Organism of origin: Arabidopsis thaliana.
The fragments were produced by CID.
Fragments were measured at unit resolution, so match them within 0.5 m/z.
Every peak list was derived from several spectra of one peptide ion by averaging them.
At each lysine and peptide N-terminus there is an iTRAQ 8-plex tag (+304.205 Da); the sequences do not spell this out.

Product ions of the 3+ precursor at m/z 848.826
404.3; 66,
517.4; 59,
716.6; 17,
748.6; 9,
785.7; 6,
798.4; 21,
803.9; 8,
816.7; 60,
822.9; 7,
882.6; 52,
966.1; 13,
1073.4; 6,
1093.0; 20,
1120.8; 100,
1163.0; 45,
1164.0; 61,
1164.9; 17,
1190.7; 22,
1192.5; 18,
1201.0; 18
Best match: VLPWDGKEEPLLVVADR (fairly high)
Modifications: only the fixed ones
Formula: C103[13C]14H190N28[15N]2O32
Calculated monoisotopic mass: 2543.4573 Da
Cleavages seen: 6 of 16
Protein match: Rubisco accumulation factor 1.2, chloroplastic (RAF1.2, Q9SR19)
Residues: 371-387
Peaks accounted for: 404.3 b1 | 517.4 b2 | 785.7 y7 | 822.9 b9-H2O++ | 882.6 y8 | 966.1 y14++ | 1093.0 b14++